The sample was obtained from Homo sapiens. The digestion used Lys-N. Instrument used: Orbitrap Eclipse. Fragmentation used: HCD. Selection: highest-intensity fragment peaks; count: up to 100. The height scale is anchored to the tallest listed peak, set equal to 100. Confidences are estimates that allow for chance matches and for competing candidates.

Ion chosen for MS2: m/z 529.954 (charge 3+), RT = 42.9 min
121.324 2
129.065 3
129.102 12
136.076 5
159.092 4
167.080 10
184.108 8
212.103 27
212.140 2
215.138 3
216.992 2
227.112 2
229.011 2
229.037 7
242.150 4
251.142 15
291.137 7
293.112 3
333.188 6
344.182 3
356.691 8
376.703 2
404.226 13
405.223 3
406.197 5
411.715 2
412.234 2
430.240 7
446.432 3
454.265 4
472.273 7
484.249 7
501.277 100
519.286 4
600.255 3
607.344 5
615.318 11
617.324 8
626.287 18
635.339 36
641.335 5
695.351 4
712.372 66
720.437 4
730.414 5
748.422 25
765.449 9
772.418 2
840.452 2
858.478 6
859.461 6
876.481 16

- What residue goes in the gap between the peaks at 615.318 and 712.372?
  The distance between the peaks is 97.054, which fits the residue mass of proline (P), 97.053.

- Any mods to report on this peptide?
  None to report.

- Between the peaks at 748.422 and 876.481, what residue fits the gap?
  Observed 128.059, residue mass 128.059, matched to glutamine (Q).

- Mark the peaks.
  501.277 (y5) | 712.372 (y7) | 635.339 (b5) | 212.103 (int(PN)) | 748.422 (b6) | 876.481 (b7) | 251.142 (y5++) | 404.226 (y4) | 615.318 (y6) | 184.108 (int(PN-CO)) | 356.691 (y7++) | 617.324 (b5-H2O) | 472.273 (b4) | 484.249 (y5-NH3) | 859.461 (b7-NH3) | 858.478 (b7-H2O) | 333.188 (y3) | 730.414 (b6-H2O) | 136.076 (immonium Y) | 607.344 (a5) | 406.197 (int(IEY)) | 242.150 (int(LQ)) | 695.351 (y7-NH3) | 454.265 (b4-H2O) | 344.182 (int(TIE)) | 215.138 (int(TI)) | 293.112 (int(EY)) | 212.140 (b2-H2O) | 411.715 (y8-H2O++)

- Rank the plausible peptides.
  - KTIEYLQPNPASRA (prob. 0.99)

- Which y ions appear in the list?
  y3, y4, y5, y6 and y7.

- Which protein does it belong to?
  Endophilin-A1 (SH3GL2, Q99962), residues 53 to 66.